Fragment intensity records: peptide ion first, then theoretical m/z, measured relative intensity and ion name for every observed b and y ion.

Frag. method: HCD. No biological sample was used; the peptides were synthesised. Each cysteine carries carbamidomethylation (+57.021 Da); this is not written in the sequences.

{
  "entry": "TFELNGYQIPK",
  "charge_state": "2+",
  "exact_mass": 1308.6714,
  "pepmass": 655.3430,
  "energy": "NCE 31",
  "peakList": [[147.113, 22, "y1"], [244.166, 100, "y2"], [249.123, 76, "b2"], [357.250, 16, "y3"], [378.166, 50, "b3"], [485.308, 5, "y4"], [705.393, 31, "y6"], [819.436, 53, "y7"], [932.520, 50, "y8"], [1061.563, 76, "y9"], [1066.520, 5, "b9"]]
}

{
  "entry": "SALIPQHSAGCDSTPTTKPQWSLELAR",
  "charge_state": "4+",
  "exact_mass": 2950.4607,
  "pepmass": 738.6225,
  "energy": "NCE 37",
  "peakList": [[159.076, 38, "b2"], [175.119, 11, "y1"], [246.156, 3, "y2"], [272.160, 88, "b3"], [359.240, 9, "y3"], [385.245, 5, "b4"], [488.283, 7, "y4"], [509.616, 3, "y13³⁺"], [550.298, 13, "y9²⁺"], [601.367, 6, "y5"], [614.346, 9, "y10²⁺"], [664.870, 3, "y11²⁺"], [688.399, 15, "y6"], [715.394, 4, "y12²⁺"], [763.920, 18, "y13²⁺"], [781.378, 4, "y21³⁺"], [814.444, 2, "y14²⁺"], [857.960, 1, "y15²⁺"], [874.478, 18, "y7"], [915.473, 1, "y16²⁺"], [1002.537, 6, "y8"], [1023.999, 3, "y18²⁺"], [1059.518, 2, "y19²⁺"], [1099.589, 100, "y9"], [1103.034, 4, "y20²⁺"], [1171.563, 3, "y21²⁺"], [1227.684, 6, "y10"], [1328.732, 5, "y11"], [1429.780, 2, "y12"], [1526.833, 8, "y13"]]
}

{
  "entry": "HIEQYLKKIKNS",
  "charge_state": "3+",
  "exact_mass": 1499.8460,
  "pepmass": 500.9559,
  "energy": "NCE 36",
  "peakList": [[106.050, 20, "y1"], [220.093, 16, "y2"], [251.150, 64, "b2"], [254.629, 3, "b4²⁺"], [348.188, 18, "y3"], [359.235, 3, "y6²⁺"], [380.193, 21, "b3"], [461.272, 11, "y4"], [497.308, 3, "y8²⁺"], [508.251, 100, "b4"], [520.798, 9, "b8²⁺"], [561.338, 2, "y9²⁺"], [577.340, 16, "b9²⁺"], [589.367, 29, "y5"], [625.859, 11, "y10²⁺"], [641.388, 8, "b10²⁺"], [671.315, 71, "b5"], [682.401, 11, "y11²⁺"], [717.462, 26, "y6"], [784.399, 21, "b6"], [830.546, 9, "y7"], [912.494, 8, "b7"], [993.609, 4, "y8"], [1040.589, 3, "b8"]]
}

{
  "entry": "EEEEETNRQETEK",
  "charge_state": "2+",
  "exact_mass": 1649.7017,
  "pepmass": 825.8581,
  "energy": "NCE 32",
  "peakList": [[147.113, 86, "y1"], [259.092, 72, "b2"], [276.155, 28, "y2"], [377.203, 78, "y3"], [632.294, 58, "y10²⁺"], [696.815, 100, "y11²⁺"], [761.337, 32, "y12²⁺"], [1005.496, 55, "y8"], [1263.581, 25, "y10"], [1274.513, 63, "b10"], [1375.561, 21, "b11"], [1392.624, 30, "y11"], [1504.603, 54, "b12"]]
}

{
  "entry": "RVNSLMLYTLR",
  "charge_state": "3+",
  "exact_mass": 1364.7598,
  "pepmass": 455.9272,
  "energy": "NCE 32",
  "peakList": [[175.119, 32, "y1"], [256.177, 1, "b2"], [276.661, 1, "y4²⁺"], [288.203, 9, "y2"], [333.203, 2, "y5²⁺"], [370.220, 9, "b3"], [389.251, 38, "y3"], [455.265, 5, "y7²⁺"], [457.252, 73, "b4"], [552.314, 100, "y4"], [570.336, 79, "b5"], [665.398, 71, "y5"], [701.376, 60, "b6"], [796.439, 39, "y6"], [814.460, 12, "b7"]]
}

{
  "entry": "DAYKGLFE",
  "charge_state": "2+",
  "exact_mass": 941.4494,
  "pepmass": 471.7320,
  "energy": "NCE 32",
  "peakList": [[148.060, 100, "y1"], [187.071, 26, "b2"], [295.129, 46, "y2"], [350.135, 8, "b3"], [465.234, 2, "y4"], [478.230, 5, "b4"], [535.251, 26, "b5"], [593.329, 30, "y5"], [648.335, 43, "b6"], [756.393, 38, "y6"], [795.404, 6, "b7"], [827.430, 1, "y7"]]
}

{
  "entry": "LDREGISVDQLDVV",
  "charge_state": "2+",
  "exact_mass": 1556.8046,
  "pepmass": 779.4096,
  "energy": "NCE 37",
  "peakList": [[118.086, 5, "y1"], [217.155, 19, "y2"], [229.118, 12, "b2"], [385.219, 9, "b3"], [386.203, 5, "b7²⁺"], [435.738, 2, "b8²⁺"], [493.251, 15, "b9²⁺"], [514.262, 7, "b4"], [557.280, 4, "b10²⁺"], [571.283, 16, "b5"], [613.822, 4, "b11²⁺"], [684.367, 42, "b6"], [771.400, 44, "b7"], [870.468, 43, "b8"], [985.495, 100, "b9"], [1113.553, 51, "b10"], [1226.638, 5, "b11"], [1341.664, 50, "b12"]]
}

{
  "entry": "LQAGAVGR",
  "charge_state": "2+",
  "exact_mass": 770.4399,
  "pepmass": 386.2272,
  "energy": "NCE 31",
  "peakList": [[175.119, 15, "y1"], [232.140, 7, "y2"], [242.150, 20, "b2"], [313.187, 2, "b3"], [331.209, 8, "y3"], [402.246, 2, "y4"], [459.267, 27, "y5"], [530.305, 100, "y6"], [658.363, 11, "y7"]]
}

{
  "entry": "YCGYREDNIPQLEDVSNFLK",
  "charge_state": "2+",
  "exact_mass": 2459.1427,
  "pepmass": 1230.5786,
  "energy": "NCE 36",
  "peakList": [[147.113, 35, "y1"], [260.197, 37, "y2"], [324.101, 9, "b2"], [381.123, 10, "b3"], [407.265, 28, "y3"], [608.340, 28, "y5"], [698.801, 10, "b11²⁺"], [707.409, 20, "y6"], [944.357, 67, "b7"], [951.478, 15, "y8"], [1027.450, 8, "b17²⁺"], [1058.400, 73, "b8"], [1171.484, 100, "b9"], [1289.674, 21, "y11"], [1396.595, 19, "b11"], [1509.679, 9, "b12"], [1638.722, 9, "b13"], [1753.749, 18, "b14"]]
}

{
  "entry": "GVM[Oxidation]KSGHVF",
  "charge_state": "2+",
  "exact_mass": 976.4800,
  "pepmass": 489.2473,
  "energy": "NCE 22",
  "peakList": [[157.097, 10, "b2"], [166.086, 4, "y1"], [265.155, 16, "y2"], [304.133, 10, "b3"], [357.174, 26, "b7²⁺"], [406.708, 100, "b8²⁺"], [411.202, 42, "y7²⁺"], [432.228, 2, "b4"], [459.235, 3, "y4"], [460.737, 5, "y8²⁺"], [519.260, 2, "b5"], [546.267, 7, "y5"], [674.362, 10, "y6"], [713.340, 33, "b7"], [812.408, 3, "b8"], [821.397, 24, "y7"]]
}

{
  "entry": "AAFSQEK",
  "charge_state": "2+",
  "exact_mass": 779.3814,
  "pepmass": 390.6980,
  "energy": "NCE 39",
  "peakList": [[143.081, 51, "b2"], [147.113, 100, "y1"], [276.155, 53, "y2"], [404.214, 5, "y3"], [491.246, 87, "y4"], [638.314, 23, "y5"], [709.352, 4, "y6"]]
}

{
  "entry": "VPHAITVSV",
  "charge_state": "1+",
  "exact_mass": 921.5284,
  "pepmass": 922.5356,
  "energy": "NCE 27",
  "peakList": [[334.187, 21, "b3"], [405.224, 66, "b4"], [518.318, 81, "y5"], [619.356, 46, "b6"], [718.425, 99, "b7"], [726.414, 100, "y7"], [805.457, 34, "b8"], [823.467, 27, "y8"]]
}

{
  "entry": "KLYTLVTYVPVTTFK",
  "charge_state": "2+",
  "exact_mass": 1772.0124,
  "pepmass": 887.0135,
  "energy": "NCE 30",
  "peakList": [[147.113, 10, "y1"], [242.186, 13, "b2"], [294.181, 18, "y2"], [395.229, 16, "y3"], [396.237, 1, "y7²⁺"], [405.250, 21, "b3"], [496.277, 28, "y4"], [506.297, 12, "b4"], [528.292, 5, "y9²⁺"], [541.318, 2, "b9²⁺"], [589.845, 2, "b10²⁺"], [595.345, 2, "y5"], [619.381, 26, "b5"], [692.398, 100, "y6"], [718.450, 26, "b6"], [791.466, 21, "y7"], [819.497, 9, "b7"], [954.529, 22, "y8"], [982.561, 10, "b8"], [1055.577, 55, "y9"], [1081.629, 23, "b9"], [1154.646, 41, "y10"], [1267.730, 15, "y11"], [1277.750, 3, "b11"], [1368.777, 15, "y12"], [1378.798, 1, "b12"], [1531.841, 11, "y13"], [1644.925, 2, "y14"]]
}

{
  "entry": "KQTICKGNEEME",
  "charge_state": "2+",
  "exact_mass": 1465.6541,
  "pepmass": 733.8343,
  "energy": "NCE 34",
  "peakList": [[148.060, 88, "y1"], [257.161, 56, "b2"], [279.101, 100, "y2"], [358.208, 28, "b3"], [465.745, 9, "b8²⁺"], [471.293, 42, "b4"], [530.266, 21, "b9²⁺"], [594.788, 86, "b10²⁺"], [631.323, 35, "b5"], [660.308, 74, "b11²⁺"], [759.418, 28, "b6"], [816.440, 12, "b7"], [836.345, 35, "y7"], [930.483, 16, "b8"], [996.376, 47, "y8"], [1059.525, 21, "b9"], [1109.460, 23, "y9"], [1188.568, 28, "b10"], [1210.508, 67, "y10"], [1338.566, 9, "y11"]]
}